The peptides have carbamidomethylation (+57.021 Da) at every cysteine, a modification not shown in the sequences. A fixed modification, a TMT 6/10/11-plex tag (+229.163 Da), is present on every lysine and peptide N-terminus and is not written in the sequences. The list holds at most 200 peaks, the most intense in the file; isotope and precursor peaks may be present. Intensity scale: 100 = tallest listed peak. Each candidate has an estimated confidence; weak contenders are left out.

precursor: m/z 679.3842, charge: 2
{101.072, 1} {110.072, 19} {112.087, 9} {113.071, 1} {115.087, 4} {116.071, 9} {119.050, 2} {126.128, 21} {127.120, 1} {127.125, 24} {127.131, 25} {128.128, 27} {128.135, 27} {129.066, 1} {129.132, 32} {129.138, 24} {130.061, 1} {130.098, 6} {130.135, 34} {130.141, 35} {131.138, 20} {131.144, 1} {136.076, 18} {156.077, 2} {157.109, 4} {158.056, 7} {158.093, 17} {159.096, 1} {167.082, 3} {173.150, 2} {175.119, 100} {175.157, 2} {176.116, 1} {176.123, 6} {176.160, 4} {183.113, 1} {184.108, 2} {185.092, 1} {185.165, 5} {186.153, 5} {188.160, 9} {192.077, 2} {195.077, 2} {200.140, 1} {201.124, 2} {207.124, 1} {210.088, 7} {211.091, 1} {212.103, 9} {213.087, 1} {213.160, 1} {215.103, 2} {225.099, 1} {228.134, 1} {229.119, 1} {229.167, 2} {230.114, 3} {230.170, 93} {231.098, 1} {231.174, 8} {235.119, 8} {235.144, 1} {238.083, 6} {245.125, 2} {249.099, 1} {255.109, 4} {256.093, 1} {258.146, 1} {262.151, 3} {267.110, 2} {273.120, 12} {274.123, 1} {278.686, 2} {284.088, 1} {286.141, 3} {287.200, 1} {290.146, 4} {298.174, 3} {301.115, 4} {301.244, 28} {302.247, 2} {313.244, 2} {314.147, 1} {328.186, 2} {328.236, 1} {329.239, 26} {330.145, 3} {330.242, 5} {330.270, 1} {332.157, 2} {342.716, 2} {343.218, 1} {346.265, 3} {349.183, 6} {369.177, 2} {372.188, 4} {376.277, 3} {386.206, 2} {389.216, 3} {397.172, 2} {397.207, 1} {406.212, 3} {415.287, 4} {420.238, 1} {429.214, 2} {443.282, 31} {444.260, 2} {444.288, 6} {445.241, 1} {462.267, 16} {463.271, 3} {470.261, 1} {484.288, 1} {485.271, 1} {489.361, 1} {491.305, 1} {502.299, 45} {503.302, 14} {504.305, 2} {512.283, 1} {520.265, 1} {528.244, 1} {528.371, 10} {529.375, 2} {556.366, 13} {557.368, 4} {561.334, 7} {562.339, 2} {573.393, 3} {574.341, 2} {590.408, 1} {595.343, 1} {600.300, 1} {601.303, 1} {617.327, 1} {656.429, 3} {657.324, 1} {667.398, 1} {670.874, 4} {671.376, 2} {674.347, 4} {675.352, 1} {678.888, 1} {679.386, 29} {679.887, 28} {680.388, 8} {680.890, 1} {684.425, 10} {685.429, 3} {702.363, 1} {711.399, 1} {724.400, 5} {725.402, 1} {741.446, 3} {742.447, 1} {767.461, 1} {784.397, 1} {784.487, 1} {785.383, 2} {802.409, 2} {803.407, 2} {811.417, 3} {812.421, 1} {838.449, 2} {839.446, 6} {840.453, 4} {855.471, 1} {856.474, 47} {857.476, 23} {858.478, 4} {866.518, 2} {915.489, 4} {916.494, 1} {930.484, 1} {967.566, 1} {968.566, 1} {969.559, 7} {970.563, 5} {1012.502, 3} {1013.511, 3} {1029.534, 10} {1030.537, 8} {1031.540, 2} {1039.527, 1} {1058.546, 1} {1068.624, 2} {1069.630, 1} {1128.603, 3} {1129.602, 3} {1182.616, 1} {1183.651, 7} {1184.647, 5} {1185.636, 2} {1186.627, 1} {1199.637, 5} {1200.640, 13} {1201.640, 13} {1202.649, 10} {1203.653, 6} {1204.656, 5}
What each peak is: 175.119 [y1], 290.146 [y2], 389.216 [y3], 502.299 [y4], 617.327 [y5], 674.347 [y6], 802.409 [y7], 915.489 [y8], 1029.534 [y9], 329.239 [b1], 443.282 [b2], 556.366 [b3], 684.425 [b4], 741.446 [b5], 856.474 [b6], 969.559 [b7], 1068.624 [b8], 1183.651 [b9], 157.109 [y1-H2O], 158.093 [y1-NH3], 273.120 [y2-NH3], 372.188 [y3-NH3], 484.288 [y4-H2O], 485.271 [y4-NH3], 600.300 [y5-NH3], 657.324 [y6-NH3], 784.397 [y7-H2O], 785.383 [y7-NH3], 1012.502 [y9-NH3], 667.398 [b4-NH3], 839.446 [b6-NH3], 301.244 [a1], 415.287 [a2], 528.371 [a3], 656.429 [a4], 670.874 [precursor-NH3 2+], 679.386 [precursor 2+], 185.165 [IV-CO internal], 200.140 [NL-CO internal], 201.124 [DI-CO internal], 213.160 [IV internal], 215.103 [VD internal], 228.134 [NL internal], 229.119 [DI internal], 286.141 [GDI internal], 301.115 [QGD internal], 328.186 [DIV internal], 101.072 [imm Q], 112.087 [imm R-NH3], 230.170 [intact tag], 126.128 [tag reporter], 127.120 [tag reporter], 127.125 [tag reporter], 127.131 [tag reporter], 128.128 [tag reporter], 128.135 [tag reporter], 129.132 [tag reporter], 129.138 [tag reporter], 130.135 [tag reporter], 130.141 [tag reporter], 131.138 [tag reporter], 131.144 [tag reporter], 159.096 [y1-NH3 iso1], 176.123 [y1 iso1], 231.174 [intact tag iso1], 274.123 [y2-NH3 iso1], 302.247 [a1 iso1], 330.242 [b1 iso1], 444.288 [b2 iso1], 503.302 [y4 iso1], 504.305 [y4 iso2], 529.375 [a3 iso1], 557.368 [b3 iso1], 671.376 [precursor-NH3 2+ iso1], 675.352 [y6 iso1], 679.887 [precursor 2+ iso1], 680.388 [precursor 2+ iso2], 680.890 [precursor 2+ iso3], 685.429 [b4 iso1], 742.447 [b5 iso1], 803.407 [y7 iso1], 840.453 [b6-NH3 iso1], 857.476 [b6 iso1], 858.478 [b6 iso2], 916.494 [y8 iso1], 970.563 [b7 iso1], 1013.511 [y9-NH3 iso1], 1030.537 [y9 iso1], 1031.540 [y9 iso2], 1069.630 [b8 iso1], 1184.647 [b9 iso1]
Best candidate: VNLQGDIVDR
Chance of being right: 99%
Mods: only the fixed ones
Precursor error: -1.9 ppm
Explained intensity: 75%
Cleavages seen: 9 of 9
Taxon: Mus musculus
Measured neutral mass: 1356.754 Da
Order taken from the database: none

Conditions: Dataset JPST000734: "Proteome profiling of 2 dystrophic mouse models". Sample origin: Mus musculus. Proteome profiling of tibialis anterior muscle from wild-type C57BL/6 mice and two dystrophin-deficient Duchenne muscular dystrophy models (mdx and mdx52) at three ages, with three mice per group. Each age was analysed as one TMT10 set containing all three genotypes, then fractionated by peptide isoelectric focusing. Sample details: strain: C57BL/6 background; material: tibialis anterior muscle; health: mixed: healthy and Duchenne muscular dystrophy models; time: 16 weeks of age; multiplexed genotypes: wild type, mdx, mdx52 (3 mice each); fraction: IEF fraction 30. Enzymatic digestion was performed using trypsin. Data were collected with HCD fragmentation on Q Exactive.